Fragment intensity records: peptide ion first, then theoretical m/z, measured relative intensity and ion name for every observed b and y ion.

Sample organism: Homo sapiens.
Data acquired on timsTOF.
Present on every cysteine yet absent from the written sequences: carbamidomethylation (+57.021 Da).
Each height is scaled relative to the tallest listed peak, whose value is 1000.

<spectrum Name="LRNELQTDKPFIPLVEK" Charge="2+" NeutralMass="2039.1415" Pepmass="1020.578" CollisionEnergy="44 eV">
<mz>585.361 970.495 1098.590 626.362 698.445</mz>
<intensity>1000 662 531 500 338</intensity>
<label>"y5" "b8" "b9" "b5" "y6"</label>
</spectrum>

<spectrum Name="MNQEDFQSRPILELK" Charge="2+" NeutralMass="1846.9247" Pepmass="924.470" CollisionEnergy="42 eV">
<mz>712.460 868.561 1346.616 502.324 955.594 1083.652</mz>
<intensity>1000 780 651 569 560 413</intensity>
<label>"y6" "y7" "b11" "y4" "y8" "y9"</label>
</spectrum>

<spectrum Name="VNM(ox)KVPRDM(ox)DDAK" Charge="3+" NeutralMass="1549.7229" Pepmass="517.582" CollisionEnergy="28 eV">
<mz>552.270 669.313 726.334 685.370 595.795 343.189</mz>
<intensity>1000 976 890 771 445 153</intensity>
<label>"b9^2" "y11^2" "y12^2" "b6" "y10^2" "b6^2"</label>
</spectrum>

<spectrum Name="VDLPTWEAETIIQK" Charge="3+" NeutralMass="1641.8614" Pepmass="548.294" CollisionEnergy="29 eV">
<mz>275.171 712.366 802.467 501.340 731.430 328.187 841.409 602.387 931.509 388.255 425.239 1117.589</mz>
<intensity>1000 930 812 734 680 617 539 305 266 258 258 219</intensity>
<label>"y2" "b6" "y7" "y4" "y6" "b3" "b7" "y5" "y8" "y3" "b4" "y9"</label>
</spectrum>

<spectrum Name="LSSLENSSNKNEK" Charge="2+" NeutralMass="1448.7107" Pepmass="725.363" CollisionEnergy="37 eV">
<mz>806.400 518.293 731.357 1049.486 632.336 719.368 920.443 390.198 1162.570 530.282</mz>
<intensity>1000 987 974 922 896 805 792 624 571 506</intensity>
<label>"y7" "y4" "b7" "y9" "y5" "y6" "y8" "y3" "y10" "b5"</label>
</spectrum>

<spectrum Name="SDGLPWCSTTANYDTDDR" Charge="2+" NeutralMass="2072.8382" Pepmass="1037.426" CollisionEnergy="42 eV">
<mz>260.088 1258.518 898.354 656.304 1004.414 969.391 903.367 621.247 506.221 1604.628 1290.542 1171.486 1070.438 1176.499 784.311</mz>
<intensity>1000 688 617 555 508 484 469 406 391 391 359 320 305 289 258</intensity>
<label>"b3" "y11" "y7" "b6" "b9" "y8" "b8" "y5" "y4" "y13" "b12" "y10" "y9" "b11" "y6"</label>
</spectrum>

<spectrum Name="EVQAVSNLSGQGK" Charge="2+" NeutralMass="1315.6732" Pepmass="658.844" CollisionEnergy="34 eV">
<mz>476.246 357.177 790.405 527.282 889.474 928.473 589.330 428.214 728.357 389.214 703.373 229.118 1088.569 960.511</mz>
<intensity>1000 849 834 755 690 662 633 468 381 374 353 302 252 201</intensity>
<label>"y5" "b3" "y8" "b5" "y9" "b9" "y6" "b4" "b7" "y4" "y7" "b2" "y11" "y10"</label>
</spectrum>

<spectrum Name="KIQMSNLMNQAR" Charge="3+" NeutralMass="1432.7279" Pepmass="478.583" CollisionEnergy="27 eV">
<mz>619.298 488.258 467.232 702.360 370.245 815.444 501.285 242.186 374.215 246.156 588.317 732.382</mz>
<intensity>1000 832 654 380 343 289 262 256 241 184 151 139</intensity>
<label>"y5" "y4" "y8^2" "b6" "b3" "b7" "b4" "b2" "y3" "y2" "b5" "y6"</label>
</spectrum>

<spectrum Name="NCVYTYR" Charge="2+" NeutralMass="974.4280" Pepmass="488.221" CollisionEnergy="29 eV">
<mz>602.293 701.362 275.081 439.230 338.182 374.149 537.213 861.392</mz>
<intensity>1000 847 635 415 220 195 173 103</intensity>
<label>"y4" "y5" "b2" "y3" "y2" "b3" "b4" "y6"</label>
</spectrum>

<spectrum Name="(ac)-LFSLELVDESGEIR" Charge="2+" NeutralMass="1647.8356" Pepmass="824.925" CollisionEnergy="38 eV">
<mz>632.329 904.437 503.286 844.482 745.413 805.369 288.203 474.267 1017.521 959.508 561.299 390.202 303.170 690.342 1259.648 1346.680 1146.564 1088.551 1493.748</mz>
<intensity>1000 989 696 603 543 543 489 484 467 440 353 299 293 261 261 261 255 234 168</intensity>
<label>"b5" "y8" "b4" "b7" "b6" "y7" "y2" "y4" "y9" "b8" "y5" "b3" "b2" "y6" "y11" "y12" "y10" "b9" "y13"</label>
</spectrum>